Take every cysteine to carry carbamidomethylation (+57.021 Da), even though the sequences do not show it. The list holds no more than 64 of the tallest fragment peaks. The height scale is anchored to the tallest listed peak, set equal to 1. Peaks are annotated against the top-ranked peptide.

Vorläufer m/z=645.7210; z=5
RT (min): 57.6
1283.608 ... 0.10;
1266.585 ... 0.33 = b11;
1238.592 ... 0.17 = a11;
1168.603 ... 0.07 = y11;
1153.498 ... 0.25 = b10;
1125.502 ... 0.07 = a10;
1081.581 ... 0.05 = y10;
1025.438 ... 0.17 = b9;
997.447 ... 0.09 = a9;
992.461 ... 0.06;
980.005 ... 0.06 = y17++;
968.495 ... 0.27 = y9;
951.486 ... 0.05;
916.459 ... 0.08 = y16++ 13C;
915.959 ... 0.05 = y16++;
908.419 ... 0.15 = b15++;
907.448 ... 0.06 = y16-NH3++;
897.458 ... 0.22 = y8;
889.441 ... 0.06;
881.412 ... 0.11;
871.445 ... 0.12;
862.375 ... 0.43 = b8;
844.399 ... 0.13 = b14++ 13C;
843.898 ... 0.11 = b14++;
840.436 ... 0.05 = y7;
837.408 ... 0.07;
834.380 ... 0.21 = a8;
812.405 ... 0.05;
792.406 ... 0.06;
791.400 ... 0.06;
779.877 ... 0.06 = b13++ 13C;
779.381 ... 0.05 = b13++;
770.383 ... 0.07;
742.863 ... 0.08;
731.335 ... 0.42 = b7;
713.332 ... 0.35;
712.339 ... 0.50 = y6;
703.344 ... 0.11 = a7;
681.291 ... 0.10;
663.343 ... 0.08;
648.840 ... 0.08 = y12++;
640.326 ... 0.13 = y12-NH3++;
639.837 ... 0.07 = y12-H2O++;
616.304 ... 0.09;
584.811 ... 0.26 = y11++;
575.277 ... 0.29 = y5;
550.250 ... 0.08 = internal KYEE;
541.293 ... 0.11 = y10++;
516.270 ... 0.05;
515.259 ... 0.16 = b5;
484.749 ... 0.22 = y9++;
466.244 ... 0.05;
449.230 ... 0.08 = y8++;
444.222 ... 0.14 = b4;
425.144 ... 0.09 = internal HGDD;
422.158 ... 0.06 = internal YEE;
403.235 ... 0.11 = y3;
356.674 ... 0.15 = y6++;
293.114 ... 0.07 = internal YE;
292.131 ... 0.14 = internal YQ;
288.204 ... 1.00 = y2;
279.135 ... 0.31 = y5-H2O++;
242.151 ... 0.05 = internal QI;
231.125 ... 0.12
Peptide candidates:
1. SRAEAESMYQIKYEELQSLAGKHGDDLR, confident
Calculated mass: 3223.5568 Da
Precursor mass error: +3.7 ppm
Share of listed intensity explained: 82%
Bonds covered: 21 of 27
Source protein: Keratin, type II cytoskeletal 8 (KRT8, P05787)
Position in protein: 274-301
Measured neutral mass: 3223.569 Da
Residues the ladder does not order: S1-E4, E6-S7, G24-D25, L27-R28

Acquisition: The sample originates from Homo sapiens. Sample conditions: material: cultured colon cancer cells; method: Q Exactive LC-MS/MS. The proteins underwent trypsin digestion. Acquired with HCD fragmentation.